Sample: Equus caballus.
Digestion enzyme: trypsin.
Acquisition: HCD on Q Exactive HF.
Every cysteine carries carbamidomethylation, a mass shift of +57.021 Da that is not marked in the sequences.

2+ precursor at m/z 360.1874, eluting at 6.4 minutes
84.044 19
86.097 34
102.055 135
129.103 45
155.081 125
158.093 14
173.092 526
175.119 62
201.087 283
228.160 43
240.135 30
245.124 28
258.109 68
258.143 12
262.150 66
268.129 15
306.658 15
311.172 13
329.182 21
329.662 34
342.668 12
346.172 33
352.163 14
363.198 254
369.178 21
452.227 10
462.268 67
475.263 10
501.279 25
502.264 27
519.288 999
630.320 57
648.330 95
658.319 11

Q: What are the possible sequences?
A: AEGVTSR - high, 99%

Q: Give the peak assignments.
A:
m/z 175.119: y1
m/z 262.150: y2
m/z 363.198: y3
m/z 462.268: y4
m/z 519.288: y5
m/z 648.330: y6
m/z 201.087: b2
m/z 258.109: b3
m/z 158.093: y1-NH3
m/z 245.124: y2-NH3
m/z 346.172: y3-NH3
m/z 501.279: y5-H2O
m/z 502.264: y5-NH3
m/z 630.320: y6-H2O
m/z 173.092: a2
m/z 240.135: int GVT-H2O
m/z 258.143: int GVT
m/z 84.044: Imm-E-H2O
m/z 102.055: Imm-E

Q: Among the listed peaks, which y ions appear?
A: y1, y2, y3, y4, y5 and y6.

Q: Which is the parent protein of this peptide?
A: Lipid-binding serum glycoprotein N-terminal domain-containing protein (A0A3Q2HJ83), residues 124 to 130 (not unique: other genes encoding it, 1).